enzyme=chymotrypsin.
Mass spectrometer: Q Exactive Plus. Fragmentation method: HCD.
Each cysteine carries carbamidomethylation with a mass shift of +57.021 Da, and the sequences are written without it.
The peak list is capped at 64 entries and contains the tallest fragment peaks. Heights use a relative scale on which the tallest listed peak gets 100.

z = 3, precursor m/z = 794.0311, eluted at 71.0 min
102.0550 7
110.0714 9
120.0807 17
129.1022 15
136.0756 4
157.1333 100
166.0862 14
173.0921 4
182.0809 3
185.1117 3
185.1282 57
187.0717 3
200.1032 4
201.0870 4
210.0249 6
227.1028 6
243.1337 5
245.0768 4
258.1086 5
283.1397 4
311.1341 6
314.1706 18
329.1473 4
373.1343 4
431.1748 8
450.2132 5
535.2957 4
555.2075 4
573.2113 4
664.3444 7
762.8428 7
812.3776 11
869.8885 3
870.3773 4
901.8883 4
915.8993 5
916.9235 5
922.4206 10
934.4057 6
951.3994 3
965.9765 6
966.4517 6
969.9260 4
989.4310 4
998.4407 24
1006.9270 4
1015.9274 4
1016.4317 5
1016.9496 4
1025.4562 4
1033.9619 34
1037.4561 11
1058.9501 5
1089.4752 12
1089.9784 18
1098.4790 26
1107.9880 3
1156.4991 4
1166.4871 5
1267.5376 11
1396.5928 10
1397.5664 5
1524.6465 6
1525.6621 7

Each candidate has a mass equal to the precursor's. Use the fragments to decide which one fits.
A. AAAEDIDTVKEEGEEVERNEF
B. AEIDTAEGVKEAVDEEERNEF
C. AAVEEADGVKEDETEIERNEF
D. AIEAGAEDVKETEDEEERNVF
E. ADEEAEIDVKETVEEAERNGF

D fits best.

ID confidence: confident
Explained peaks: 102.0550 imm(E), 120.0807 imm(F), 157.1333 a2, 166.0862 y1, 173.0921 int(EA-CO), 185.1282 b2, 200.1032 int(AGA), 201.0870 int(EA), 243.1337 int(IE), 245.0768 int(ED), 258.1086 int(EAG), 314.1706 b3, 329.1473 int(EAGA), 373.1343 int(GAED), 535.2957 y4, 664.3444 y5, 762.8428 y12^2, 812.3776 y13^2, 869.8885 y14^2, 922.4206 y7, 934.4057 y15^2, 969.9260 y16^2, 989.4310 y17-H2O^2, 998.4407 y17^2, 1025.4562 y18-NH3^2, 1033.9619 y18^2, 1037.4561 y8, 1089.4752 y19-H2O^2, 1089.9784 y19-NH3^2, 1098.4790 y19^2, 1107.9880 b20^2, 1166.4871 y9, 1267.5376 y10, 1396.5928 y11